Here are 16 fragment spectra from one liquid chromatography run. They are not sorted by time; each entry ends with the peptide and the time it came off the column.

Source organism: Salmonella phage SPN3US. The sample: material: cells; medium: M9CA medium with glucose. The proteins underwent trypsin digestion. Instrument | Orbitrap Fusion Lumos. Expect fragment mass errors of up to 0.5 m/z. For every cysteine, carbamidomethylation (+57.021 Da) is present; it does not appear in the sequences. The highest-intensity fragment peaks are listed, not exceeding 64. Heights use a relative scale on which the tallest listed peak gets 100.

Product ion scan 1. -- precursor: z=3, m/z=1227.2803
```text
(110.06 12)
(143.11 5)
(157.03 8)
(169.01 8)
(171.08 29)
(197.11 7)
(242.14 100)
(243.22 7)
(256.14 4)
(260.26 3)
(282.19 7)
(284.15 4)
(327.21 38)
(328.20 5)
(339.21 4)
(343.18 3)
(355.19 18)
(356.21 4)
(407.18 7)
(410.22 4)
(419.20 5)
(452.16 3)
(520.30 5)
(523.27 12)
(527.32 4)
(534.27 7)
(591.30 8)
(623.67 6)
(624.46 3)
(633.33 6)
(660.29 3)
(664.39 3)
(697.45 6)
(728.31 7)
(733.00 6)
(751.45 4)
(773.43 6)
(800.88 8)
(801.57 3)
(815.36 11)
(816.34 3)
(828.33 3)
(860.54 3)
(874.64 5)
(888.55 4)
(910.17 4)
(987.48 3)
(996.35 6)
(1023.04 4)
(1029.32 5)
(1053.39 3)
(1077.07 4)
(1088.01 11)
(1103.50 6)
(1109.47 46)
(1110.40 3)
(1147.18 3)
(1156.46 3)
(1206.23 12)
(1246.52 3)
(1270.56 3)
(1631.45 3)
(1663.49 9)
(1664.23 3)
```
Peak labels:
y2 +LK: 260.26
y3 +M(+15.99): 407.18
y4 +L: 520.30
y5 +A: 591.30
y6 +H: 728.31
y7 +S: 815.36
y29²⁺: 1663.49
b2 +VA: 171.08
b3 +A: 242.14
b4 +I: 355.19
b5 +P: 452.16
b6 +A: 523.27
b8 +LH: 773.43
b9 +D: 888.55
b10 +V: 987.48
b17²⁺: 910.17
b22²⁺: 1206.23
a2: 143.11
a4: 327.21
b15²⁺ or y14²⁺: 800.88
y19²⁺ or y29³⁺: 1109.47
imm. H: 110.06
b4 M+1: 356.21
y7 M+1: 816.34
Leading candidate: VAAIPALHDVSEFIHFACTSEDINNLSHALM(+15.99)LK
How sure: 99%
Competing matches: none in contention
Elution time: 116.2 minutes

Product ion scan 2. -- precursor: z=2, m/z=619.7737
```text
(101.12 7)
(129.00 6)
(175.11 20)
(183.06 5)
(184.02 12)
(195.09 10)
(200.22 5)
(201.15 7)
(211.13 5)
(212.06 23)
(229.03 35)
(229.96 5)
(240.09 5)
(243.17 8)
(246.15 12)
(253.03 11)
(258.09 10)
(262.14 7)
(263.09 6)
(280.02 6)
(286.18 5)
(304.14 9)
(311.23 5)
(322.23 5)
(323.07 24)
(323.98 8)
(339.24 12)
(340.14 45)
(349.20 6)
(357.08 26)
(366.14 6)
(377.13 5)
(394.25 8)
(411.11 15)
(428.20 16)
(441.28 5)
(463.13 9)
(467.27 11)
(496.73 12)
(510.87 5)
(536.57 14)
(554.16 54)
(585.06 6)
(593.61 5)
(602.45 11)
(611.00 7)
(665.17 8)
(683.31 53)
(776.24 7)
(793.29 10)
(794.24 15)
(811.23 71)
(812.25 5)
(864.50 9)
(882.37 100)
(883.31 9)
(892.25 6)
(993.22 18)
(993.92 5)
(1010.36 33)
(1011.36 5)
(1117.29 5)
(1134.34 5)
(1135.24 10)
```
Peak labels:
y1 +R: 175.11
y2 +E: 304.14
y3 +Y: 467.27
y4 +S: 554.16
y5 +E: 683.31
y6 +Q: 811.23
y7 +A: 882.37
y8 +Q: 1010.36
b2 +NN: 229.03
b3 +Q: 357.08
b4 +A: 428.20
y2-H2O: 286.18
y5-H2O: 665.17
y6-H2O: 793.29
y6-NH3: 794.24
y8-H2O²⁺: 496.73
b2-H2O: 211.13
b2-NH3: 212.06
b3-H2O: 339.24
b3-NH3: 340.14
b4-NH3: 411.11
a2: 201.15
y6 M+1: 812.25
y7 M+1: 883.31
y8 M+1: 1011.36
Leading candidate: NNQAQESYER
How sure: 99%
Competing matches: none in contention
Elution time: 27.6 minutes

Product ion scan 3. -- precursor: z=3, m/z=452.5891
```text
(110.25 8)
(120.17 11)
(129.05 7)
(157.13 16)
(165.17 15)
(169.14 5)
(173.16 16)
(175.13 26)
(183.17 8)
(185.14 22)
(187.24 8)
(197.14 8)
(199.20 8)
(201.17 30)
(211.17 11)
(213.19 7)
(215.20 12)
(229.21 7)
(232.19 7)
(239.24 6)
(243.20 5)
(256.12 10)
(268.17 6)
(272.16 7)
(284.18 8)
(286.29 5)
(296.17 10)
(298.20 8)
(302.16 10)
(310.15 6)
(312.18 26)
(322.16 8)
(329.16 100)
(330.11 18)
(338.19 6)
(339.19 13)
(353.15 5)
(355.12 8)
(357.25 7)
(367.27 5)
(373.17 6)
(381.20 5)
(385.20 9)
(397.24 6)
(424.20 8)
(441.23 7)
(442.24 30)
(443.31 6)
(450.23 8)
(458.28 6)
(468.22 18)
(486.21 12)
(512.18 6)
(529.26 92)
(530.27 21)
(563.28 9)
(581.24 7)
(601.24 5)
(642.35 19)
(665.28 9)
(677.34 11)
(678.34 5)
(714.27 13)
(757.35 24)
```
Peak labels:
y1 +R: 175.13
y2 +G: 232.19
y3 +P: 329.16
y3²⁺: 165.17
y4 +L: 442.24
y5 +S: 529.26
y6 +I: 642.35
y6²⁺: 322.16
y7 +D: 757.35
b2 +LA: 185.14
b3 +A: 256.12
b4 +E: 385.20
b7 +TID: 714.27
b11²⁺: 563.28
y4-H2O: 424.20
b5-H2O: 468.22
b6-H2O: 581.24
a2: 157.13
b5 or y9²⁺: 486.21
y4 M+1: 443.31
y5 M+1: 530.27
Leading candidate: LAAETIDISLPGR
How sure: 99%
Competing matches: none in contention
Elution time: 68.2 minutes

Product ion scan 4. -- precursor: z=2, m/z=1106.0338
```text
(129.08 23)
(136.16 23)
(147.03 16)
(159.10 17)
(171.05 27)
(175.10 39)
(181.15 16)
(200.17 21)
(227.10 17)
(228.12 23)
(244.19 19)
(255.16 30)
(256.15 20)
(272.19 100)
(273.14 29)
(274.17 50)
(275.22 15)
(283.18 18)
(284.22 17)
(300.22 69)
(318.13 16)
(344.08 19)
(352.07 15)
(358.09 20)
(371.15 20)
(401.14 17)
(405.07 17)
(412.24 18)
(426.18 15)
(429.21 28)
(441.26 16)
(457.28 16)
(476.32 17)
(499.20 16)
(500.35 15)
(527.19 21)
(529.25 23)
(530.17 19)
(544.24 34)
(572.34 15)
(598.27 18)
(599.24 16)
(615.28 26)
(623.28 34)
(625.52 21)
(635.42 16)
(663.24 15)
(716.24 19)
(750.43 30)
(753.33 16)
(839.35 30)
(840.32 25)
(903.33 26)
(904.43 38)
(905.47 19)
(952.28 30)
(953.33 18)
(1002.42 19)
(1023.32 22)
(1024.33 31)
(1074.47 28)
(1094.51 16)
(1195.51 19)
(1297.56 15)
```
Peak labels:
y1 +R: 175.10
y3 +TE: 405.07
y4 +A: 476.32
y5 +F: 623.28
y7 +SE: 839.35
y10 +AAL: 1094.51
y11 +T: 1195.51
y11²⁺: 598.27
b2 +WI: 300.22
b3 +E: 429.21
b4 +D: 544.24
a2: 272.19
a3: 401.14
a5: 615.28
Leading candidate: WIEDVNASTTAALSEFATER
How sure: 99%
Competing matches: none in contention
Elution time: 89.3 minutes

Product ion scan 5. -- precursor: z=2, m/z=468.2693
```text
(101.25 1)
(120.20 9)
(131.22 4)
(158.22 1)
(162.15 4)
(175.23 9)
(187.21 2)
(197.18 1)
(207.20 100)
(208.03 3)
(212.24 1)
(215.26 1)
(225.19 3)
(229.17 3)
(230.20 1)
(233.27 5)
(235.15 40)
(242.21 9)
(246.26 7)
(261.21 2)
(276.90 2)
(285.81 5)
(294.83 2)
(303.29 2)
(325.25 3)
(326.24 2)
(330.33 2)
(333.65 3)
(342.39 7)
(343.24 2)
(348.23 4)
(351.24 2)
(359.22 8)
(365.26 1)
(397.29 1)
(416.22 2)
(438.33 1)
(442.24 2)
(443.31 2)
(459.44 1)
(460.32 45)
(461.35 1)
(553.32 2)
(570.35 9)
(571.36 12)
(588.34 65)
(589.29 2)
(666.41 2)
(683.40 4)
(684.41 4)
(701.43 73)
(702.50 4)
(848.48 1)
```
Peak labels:
y1 +R: 175.23
y2 +A: 246.26
y3 +L: 359.22
y4 +T: 460.32
y5 +Q: 588.34
y6 +L: 701.43
y6²⁺: 351.24
b2 +SF: 235.15
b3 +L: 348.23
y2-NH3: 229.17
y5-H2O: 570.35
y5-NH3: 571.36
y5-H2O²⁺: 285.81
y6-H2O: 683.40
y6-NH3: 684.41
a2: 207.20
imm. F: 120.20
y4 M+1: 461.35
y5 M+1: 589.29
y6 M+1: 702.50
Leading candidate: SFLQTLAR
How sure: 99%
Competing matches: none in contention
Elution time: 63.9 minutes

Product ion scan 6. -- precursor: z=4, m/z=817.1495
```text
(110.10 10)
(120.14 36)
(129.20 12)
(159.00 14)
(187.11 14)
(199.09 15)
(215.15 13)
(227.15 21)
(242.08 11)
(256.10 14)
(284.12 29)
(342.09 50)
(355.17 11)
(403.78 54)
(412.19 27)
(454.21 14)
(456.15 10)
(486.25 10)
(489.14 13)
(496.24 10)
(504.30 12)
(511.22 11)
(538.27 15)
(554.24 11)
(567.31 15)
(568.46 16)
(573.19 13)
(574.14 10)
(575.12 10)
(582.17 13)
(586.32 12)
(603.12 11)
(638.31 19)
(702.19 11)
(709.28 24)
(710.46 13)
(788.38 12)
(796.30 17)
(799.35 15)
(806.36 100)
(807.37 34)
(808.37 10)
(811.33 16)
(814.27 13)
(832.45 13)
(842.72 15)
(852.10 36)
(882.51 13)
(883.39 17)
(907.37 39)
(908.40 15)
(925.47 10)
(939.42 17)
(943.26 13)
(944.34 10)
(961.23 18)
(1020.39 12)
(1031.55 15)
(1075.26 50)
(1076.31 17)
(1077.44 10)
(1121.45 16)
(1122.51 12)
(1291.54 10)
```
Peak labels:
y4: 496.24
y5 +A: 567.31
y5²⁺: 284.12
y6 +A: 638.31
y7 +A: 709.28
y7²⁺: 355.17
y8 +P: 806.36
y8²⁺: 403.78
y9 +T: 907.37
y9²⁺: 454.21
y10 +L: 1020.39
y11 +T: 1121.45
y13 +GL: 1291.54
y16²⁺ +PWQ: 852.10
y16³⁺: 568.46
y17²⁺ +F: 925.47
b4: 511.22
b4²⁺: 256.10
b7 +SDT: 814.27
b8 +F: 961.23
b9 +N: 1075.26
b9²⁺: 538.27
y8-H2O: 788.38
b7-H2O: 796.30
b8-H2O: 943.26
imm. H: 110.10
imm. F: 120.14
imm. W: 159.00
y8 M+1: 807.37
y9 M+1: 908.40
b9 M+1: 1076.31
y11 M+1: 1122.51
Leading candidate: MELHSDTFNPEDFPWQGLTLTPAAAAHIR
How sure: 99%
Competing matches: none in contention
Elution time: 95.9 minutes

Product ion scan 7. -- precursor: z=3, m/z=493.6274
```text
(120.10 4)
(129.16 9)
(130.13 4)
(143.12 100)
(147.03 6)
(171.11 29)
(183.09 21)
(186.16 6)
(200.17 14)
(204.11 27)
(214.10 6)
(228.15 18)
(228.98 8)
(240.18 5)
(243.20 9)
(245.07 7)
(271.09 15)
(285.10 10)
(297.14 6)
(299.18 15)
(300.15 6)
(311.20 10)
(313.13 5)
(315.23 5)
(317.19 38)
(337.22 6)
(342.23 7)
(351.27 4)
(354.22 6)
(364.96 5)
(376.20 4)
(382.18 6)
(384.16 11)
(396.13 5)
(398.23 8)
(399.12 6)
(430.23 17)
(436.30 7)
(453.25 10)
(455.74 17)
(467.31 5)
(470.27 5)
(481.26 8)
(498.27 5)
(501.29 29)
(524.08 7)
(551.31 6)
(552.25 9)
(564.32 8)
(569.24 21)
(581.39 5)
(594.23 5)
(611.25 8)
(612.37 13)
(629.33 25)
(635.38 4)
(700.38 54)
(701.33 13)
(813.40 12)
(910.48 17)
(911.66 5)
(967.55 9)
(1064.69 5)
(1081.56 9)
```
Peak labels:
y1 +K: 147.03
y2 +G: 204.11
y3 +L: 317.19
y4 +I: 430.23
y5 +A: 501.29
y6 +Q: 629.33
y6²⁺: 315.23
y7 +A: 700.38
y8 +I: 813.40
y9 +P: 910.48
y9²⁺: 455.74
y10 +G: 967.55
y11 +N: 1081.56
b2 +AV: 171.11
b3 +G: 228.15
b5 +AV: 398.23
b7 +NG: 569.24
b7²⁺: 285.10
y2-H2O: 186.16
y6-H2O: 611.25
y6-NH3: 612.37
b7-H2O: 551.31
b7-NH3: 552.25
a2: 143.12
a3: 200.17
a4: 271.09
b4 or y3-H2O: 299.18
y7 M+1: 701.33
y9 M+1: 911.66
Leading candidate: AVGAVNGPIAQAILGK
How sure: 99%
Competing matches: none in contention
Elution time: 71.4 minutes

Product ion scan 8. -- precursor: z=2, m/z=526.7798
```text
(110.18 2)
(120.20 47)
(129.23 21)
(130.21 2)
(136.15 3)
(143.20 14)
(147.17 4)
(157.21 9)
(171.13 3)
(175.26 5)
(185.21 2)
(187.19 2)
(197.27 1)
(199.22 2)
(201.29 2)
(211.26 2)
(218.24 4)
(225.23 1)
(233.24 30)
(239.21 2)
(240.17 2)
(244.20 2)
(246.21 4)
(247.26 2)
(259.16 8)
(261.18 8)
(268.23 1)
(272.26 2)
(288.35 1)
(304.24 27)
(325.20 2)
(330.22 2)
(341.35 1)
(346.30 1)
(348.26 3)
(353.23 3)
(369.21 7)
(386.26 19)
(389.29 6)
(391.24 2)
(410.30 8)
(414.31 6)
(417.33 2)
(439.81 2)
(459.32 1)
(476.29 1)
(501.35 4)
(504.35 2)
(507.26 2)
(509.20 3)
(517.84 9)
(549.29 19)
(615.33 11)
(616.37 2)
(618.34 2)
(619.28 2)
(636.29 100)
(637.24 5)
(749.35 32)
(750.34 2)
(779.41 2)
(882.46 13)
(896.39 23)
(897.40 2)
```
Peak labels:
y1 +R: 175.26
y3 +PN: 386.26
y4 +Y: 549.29
y5 +S: 636.29
y6 +I: 749.35
y7 +F: 896.39
b2 +GV: 157.21
b3 +F: 304.24
b5 +IS: 504.35
y3-NH3: 369.21
a2: 129.23
a4: 389.29
p-H2O²⁺: 517.84
imm. F: 120.20
imm. Y: 136.15
y5 M+1: 637.24
y6 M+1: 750.34
y7 M+1: 897.40
Leading candidate: GVFISYPNR
How sure: 99%
Competing matches: none in contention
Elution time: 52.4 minutes

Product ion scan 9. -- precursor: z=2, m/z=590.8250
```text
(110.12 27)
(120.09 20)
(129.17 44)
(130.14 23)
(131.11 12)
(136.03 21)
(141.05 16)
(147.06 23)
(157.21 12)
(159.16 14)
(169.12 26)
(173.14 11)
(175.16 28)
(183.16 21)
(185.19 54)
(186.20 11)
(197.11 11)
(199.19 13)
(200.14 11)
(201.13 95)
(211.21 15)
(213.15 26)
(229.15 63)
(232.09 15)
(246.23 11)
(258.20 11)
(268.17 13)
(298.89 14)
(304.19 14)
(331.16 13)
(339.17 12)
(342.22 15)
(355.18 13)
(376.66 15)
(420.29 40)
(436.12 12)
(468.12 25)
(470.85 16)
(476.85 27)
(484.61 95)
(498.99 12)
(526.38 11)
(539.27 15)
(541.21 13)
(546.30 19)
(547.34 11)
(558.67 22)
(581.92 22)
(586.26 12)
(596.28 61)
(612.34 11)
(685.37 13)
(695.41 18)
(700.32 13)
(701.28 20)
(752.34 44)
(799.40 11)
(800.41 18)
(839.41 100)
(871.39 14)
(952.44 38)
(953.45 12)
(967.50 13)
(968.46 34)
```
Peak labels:
y1 +R: 175.16
y2 +G: 232.09
y3 +V: 331.16
y5 +AH: 539.27
y6 +G: 596.28
y8 +GV: 752.34
y8²⁺: 376.66
y9 +S: 839.41
y9²⁺: 420.29
y10 +I: 952.44
y10²⁺: 476.85
b2 +DI: 229.15
b3 +I: 342.22
a2: 201.13
a8: 685.37
b5-H2O or y4: 468.12
y7 or b8-H2O: 695.41
p-H2O²⁺: 581.92
imm. H: 110.12
y10 M+1: 953.45
Leading candidate: DIISGVGAHVGR
How sure: 99%
Competing matches: none in contention
Elution time: 49.7 minutes

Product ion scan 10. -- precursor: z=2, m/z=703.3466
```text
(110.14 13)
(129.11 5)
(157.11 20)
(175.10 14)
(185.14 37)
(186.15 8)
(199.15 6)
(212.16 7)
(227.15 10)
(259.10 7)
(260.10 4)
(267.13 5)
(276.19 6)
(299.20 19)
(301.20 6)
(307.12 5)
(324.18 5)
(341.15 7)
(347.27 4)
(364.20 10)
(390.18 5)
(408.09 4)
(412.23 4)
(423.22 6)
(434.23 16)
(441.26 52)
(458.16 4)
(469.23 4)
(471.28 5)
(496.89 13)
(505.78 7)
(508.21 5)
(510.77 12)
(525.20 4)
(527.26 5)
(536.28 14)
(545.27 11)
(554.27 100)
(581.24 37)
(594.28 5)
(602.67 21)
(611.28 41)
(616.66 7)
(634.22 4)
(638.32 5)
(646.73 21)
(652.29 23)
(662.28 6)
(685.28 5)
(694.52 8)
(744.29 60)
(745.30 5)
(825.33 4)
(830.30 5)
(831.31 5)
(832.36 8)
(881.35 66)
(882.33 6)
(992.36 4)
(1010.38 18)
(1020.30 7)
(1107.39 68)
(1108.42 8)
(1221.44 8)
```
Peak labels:
y1 +R: 175.10
y2 +T: 276.19
y3 +A: 347.27
y4 +S: 434.23
y5 +F: 581.24
y6 +Y: 744.29
y7 +H: 881.35
y7²⁺: 441.26
y8 +E: 1010.38
y8²⁺: 505.78
y9 +P: 1107.39
y9²⁺: 554.27
y10 +N: 1221.44
y10²⁺: 611.28
y11²⁺ +A: 646.73
b2 +IA: 185.14
b3 +N: 299.20
b5 +PE: 525.20
b6 +H: 662.28
b7 +Y: 825.33
y2-NH3: 259.10
y8-H2O: 992.36
y8-H2O²⁺: 496.89
y9-H2O²⁺: 545.27
b5-NH3: 508.21
a2: 157.11
p-H2O²⁺: 694.52
imm. H: 110.14
y6 M+1: 745.30
y7 M+1: 882.33
y9 M+1: 1108.42
Leading candidate: IANPEHYFSATR
How sure: 99%
Competing matches: none in contention
Elution time: 48.9 minutes

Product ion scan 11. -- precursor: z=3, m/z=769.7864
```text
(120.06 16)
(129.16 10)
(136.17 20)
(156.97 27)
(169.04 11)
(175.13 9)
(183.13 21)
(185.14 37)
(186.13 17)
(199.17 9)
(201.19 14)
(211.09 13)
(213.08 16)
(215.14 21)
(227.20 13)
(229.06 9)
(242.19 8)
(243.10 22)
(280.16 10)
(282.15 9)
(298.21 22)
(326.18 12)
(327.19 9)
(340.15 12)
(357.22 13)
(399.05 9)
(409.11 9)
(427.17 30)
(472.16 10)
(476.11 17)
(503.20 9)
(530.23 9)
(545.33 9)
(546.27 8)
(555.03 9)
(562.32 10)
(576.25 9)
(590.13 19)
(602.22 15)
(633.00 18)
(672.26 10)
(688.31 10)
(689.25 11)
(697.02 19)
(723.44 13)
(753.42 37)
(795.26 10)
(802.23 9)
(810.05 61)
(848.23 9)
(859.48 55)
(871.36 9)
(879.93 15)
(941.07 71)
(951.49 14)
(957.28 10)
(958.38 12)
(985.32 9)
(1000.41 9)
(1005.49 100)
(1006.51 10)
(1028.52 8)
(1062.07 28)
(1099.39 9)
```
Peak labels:
y1 +R: 175.13
y8: 951.49
y10²⁺ +AE: 576.25
y11²⁺ +L: 633.00
y12²⁺ +Q: 697.02
y13²⁺ +I: 753.42
y14²⁺ +L: 810.05
y15²⁺ +V: 859.48
y16²⁺ +Y: 941.07
y17²⁺ +E: 1005.49
y18²⁺ +I: 1062.07
b2 +SP: 185.14
b3 +I: 298.21
b4 +E: 427.17
b5 +Y: 590.13
b6 +V: 689.25
b7 +L: 802.23
y6-H2O: 723.44
b3-H2O: 280.16
b4-H2O: 409.11
a2 or y1-H2O: 156.97
imm. Y: 136.17
Leading candidate: SPIEYVLIQLAEPLLSPIRR
How sure: 99%
Competing matches: none in contention
Elution time: 127.2 minutes

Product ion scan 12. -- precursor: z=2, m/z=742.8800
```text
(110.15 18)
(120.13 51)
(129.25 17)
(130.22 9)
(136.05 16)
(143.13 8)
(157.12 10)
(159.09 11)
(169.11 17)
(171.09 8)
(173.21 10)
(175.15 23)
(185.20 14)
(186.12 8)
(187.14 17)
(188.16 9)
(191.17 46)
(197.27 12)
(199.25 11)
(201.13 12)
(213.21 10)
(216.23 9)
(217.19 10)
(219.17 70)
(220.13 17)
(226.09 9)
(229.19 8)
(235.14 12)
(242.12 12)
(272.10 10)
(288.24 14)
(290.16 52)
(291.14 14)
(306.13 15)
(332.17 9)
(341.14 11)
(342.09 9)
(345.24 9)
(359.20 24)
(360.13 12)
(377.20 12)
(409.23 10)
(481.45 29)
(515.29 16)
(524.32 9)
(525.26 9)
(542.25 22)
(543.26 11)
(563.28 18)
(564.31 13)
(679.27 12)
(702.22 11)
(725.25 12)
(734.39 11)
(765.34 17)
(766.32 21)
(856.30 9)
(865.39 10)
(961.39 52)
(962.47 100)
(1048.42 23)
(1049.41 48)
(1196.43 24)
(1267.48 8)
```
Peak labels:
y1 +R: 175.15
y3 +AV: 345.24
y5 +AF: 563.28
y7 +SD: 765.34
y9 +PV: 961.39
y9²⁺: 481.45
y10 +S: 1048.42
b2 +AF: 219.17
b3 +A: 290.16
b5 +FS: 524.32
y1-H2O: 157.12
b2-H2O: 201.13
b3-H2O: 272.10
b7-H2O: 702.22
a2: 191.17
a4: 409.23
imm. F: 120.13
Leading candidate: AFAFSPVSDAFAVR
How sure: 99%
Competing matches: none in contention
Elution time: 80.6 minutes

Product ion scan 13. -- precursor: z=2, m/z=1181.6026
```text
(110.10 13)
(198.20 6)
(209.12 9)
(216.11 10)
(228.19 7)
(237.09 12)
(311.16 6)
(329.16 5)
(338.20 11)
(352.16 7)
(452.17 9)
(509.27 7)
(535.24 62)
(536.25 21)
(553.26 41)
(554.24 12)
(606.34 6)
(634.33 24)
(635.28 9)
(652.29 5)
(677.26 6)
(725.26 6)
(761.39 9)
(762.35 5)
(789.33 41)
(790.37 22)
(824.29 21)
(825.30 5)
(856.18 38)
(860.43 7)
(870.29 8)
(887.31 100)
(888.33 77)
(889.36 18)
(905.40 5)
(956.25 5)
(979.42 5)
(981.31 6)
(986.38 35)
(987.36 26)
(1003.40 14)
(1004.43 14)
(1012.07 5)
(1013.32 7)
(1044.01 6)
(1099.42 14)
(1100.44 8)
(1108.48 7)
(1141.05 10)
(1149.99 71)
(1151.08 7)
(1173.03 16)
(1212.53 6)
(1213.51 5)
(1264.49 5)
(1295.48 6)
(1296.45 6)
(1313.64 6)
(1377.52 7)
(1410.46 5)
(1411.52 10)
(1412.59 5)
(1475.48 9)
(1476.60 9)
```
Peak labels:
y5: 677.26
y7 +PL: 887.31
y8 +V: 986.38
y9 +I: 1099.42
y10 +L: 1212.53
y14²⁺: 856.18
y15²⁺ +V: 905.40
b3 +(-17.03)-QLI: 338.20
b4 +N: 452.17
b5 +T: 553.26
b6 +V: 652.29
b7 +H: 789.33
b9 +VD: 1003.40
b5-H2O: 535.24
b6-H2O: 634.33
a7: 761.39
a8: 860.43
y7-NH3 or b8-H2O: 870.29
imm. H: 110.10
b5 M+1: 554.24
y8 M+1: 987.36
y9 M+1: 1100.44
Leading candidate: (-17.03)-QLINTVHVDM(+15.99)LIVPLRDEEE
How sure: 99%
Competing matches: none in contention
Elution time: 95.4 minutes

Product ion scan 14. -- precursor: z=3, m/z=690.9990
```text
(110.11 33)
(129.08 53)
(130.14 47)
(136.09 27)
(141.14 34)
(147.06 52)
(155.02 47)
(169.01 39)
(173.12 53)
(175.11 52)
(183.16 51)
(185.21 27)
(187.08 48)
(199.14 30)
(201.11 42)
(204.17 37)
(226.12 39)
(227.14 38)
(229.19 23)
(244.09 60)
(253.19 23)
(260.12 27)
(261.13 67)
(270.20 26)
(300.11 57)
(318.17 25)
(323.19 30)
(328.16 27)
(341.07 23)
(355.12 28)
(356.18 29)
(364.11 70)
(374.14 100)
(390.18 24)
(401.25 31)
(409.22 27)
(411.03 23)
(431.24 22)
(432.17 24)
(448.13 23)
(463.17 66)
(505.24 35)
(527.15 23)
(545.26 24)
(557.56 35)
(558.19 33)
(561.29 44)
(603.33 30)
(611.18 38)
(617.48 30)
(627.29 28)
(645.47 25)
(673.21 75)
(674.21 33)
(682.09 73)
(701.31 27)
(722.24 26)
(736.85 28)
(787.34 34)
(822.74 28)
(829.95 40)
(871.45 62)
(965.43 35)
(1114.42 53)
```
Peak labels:
y1 +R: 175.11
y3 +II: 401.25
y5 +ED: 645.47
y5²⁺: 323.19
y9: 1114.42
y9²⁺: 558.19
y12²⁺ +ASE: 701.31
y13²⁺ +A: 736.85
y14²⁺ +T: 787.34
y15²⁺ +A: 822.74
y16²⁺ +P: 871.45
b2 +EA: 201.11
y2-H2O: 270.20
y5-H2O: 627.29
a2: 173.12
Leading candidate: EAEPATAASEPKEDEDIIR
How sure: 99%
Competing matches: none in contention
Elution time: 45.9 minutes

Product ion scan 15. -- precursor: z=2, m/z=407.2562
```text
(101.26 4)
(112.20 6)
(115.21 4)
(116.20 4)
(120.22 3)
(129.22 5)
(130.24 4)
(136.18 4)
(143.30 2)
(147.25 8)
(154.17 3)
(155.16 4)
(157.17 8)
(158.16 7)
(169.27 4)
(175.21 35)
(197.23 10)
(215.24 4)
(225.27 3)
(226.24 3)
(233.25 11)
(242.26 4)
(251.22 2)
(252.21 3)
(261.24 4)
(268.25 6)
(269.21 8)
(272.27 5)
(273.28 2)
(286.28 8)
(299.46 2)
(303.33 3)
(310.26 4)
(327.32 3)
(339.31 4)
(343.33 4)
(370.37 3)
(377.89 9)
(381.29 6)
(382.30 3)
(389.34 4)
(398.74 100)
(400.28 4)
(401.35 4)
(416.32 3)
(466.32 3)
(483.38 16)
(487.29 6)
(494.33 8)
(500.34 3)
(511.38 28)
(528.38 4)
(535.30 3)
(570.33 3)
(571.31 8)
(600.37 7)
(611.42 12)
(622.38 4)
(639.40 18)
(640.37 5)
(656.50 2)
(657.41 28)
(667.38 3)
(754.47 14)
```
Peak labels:
y1 +R: 175.21
y2 +Q: 303.33
y3 +I: 416.32
y4 +A: 487.29
y5 +L: 600.37
y6 +G: 657.41
b3 +RGL: 327.32
b5 +AI: 511.38
b6 +Q: 639.40
y1-H2O: 157.17
b2-NH3: 197.23
b3-NH3: 310.26
b4-NH3: 381.29
b5-NH3: 494.33
b6-NH3: 622.38
a5: 483.38
a6: 611.42
p-H2O²⁺: 398.74
Leading candidate: RGLAIQR
How sure: 99%
Competing matches: none in contention
Elution time: 37.8 minutes

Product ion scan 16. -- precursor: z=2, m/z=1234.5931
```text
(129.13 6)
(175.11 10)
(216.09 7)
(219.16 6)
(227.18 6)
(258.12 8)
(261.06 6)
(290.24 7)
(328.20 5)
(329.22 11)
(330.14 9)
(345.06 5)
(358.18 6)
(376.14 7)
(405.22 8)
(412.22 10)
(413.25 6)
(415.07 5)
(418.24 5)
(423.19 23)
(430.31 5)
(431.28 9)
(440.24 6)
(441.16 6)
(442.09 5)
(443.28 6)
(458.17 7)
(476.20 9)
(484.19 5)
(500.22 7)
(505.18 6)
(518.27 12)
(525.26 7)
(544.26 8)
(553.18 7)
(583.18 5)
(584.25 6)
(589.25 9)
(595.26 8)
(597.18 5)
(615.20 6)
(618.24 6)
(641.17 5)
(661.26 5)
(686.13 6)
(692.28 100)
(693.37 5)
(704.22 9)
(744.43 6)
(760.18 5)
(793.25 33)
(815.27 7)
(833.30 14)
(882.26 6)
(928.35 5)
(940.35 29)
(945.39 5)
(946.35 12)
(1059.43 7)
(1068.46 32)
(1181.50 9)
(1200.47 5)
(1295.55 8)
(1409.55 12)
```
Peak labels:
y1 +R: 175.11
y3 +FT: 423.19
y5 +GD: 595.26
y6 +P: 692.28
y7 +T: 793.25
y8 +F: 940.35
y9 +Q: 1068.46
y10 +I: 1181.50
y11 +N: 1295.55
y12 +N: 1409.55
b4: 329.22
b5 +M(+15.99): 476.20
b6 +L: 589.25
b7 +D: 704.22
b8 +E: 833.30
b9 +L: 946.35
b10 +I: 1059.43
y3-H2O: 405.22
b5-H2O: 458.17
b8-H2O: 815.27
b9-H2O: 928.35
y6 M+1: 693.37
Leading candidate: ADAAM(+15.99)LDELINNIQFTPGDFTR
How sure: 99%
Competing matches: none in contention
Elution time: 99.9 minutes